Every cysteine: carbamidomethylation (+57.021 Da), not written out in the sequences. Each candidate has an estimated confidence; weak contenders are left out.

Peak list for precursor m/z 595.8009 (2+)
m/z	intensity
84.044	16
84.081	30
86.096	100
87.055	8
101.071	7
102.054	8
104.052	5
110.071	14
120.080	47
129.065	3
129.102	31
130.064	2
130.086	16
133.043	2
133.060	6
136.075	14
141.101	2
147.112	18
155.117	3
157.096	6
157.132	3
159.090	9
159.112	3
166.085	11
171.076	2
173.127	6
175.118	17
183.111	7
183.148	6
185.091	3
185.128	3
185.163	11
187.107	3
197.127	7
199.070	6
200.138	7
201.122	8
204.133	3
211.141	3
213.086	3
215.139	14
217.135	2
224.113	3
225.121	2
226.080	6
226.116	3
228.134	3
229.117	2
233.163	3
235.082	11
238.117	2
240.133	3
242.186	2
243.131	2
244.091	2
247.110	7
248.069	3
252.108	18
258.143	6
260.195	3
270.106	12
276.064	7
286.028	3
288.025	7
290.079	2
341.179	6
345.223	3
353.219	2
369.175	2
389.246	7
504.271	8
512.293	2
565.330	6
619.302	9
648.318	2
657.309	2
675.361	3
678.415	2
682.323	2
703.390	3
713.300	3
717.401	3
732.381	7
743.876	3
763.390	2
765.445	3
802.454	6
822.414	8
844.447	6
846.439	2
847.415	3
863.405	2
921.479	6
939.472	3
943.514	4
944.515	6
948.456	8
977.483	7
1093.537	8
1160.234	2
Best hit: ELTDIDDITR, probability 0.50; or ELTDLDDITR, probability 0.50
Leucine and isoleucine cannot be told apart here.
Marked peaks (best match): E-18 immonium (84.044), L/I immonium (86.096), a1 (102.054), y1 (175.118), a2 (215.139), b2-18 (225.121), b2 (243.131), y3 (389.246), y4 (504.271), y5 (619.302), y6 (732.381), y7 (847.415), y8 (948.456)

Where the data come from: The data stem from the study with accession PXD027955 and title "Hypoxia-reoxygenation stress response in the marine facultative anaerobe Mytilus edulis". The sample originates from Mytilus edulis. Experimental condition: material: digestive gland mitochondria; extract: phosphoprotein enrichment; treatment: hypoxia-reoxygenation (10 min anoxia, 15 min reoxygenation). Digested with trypsin. The instrument used was Q Exactive.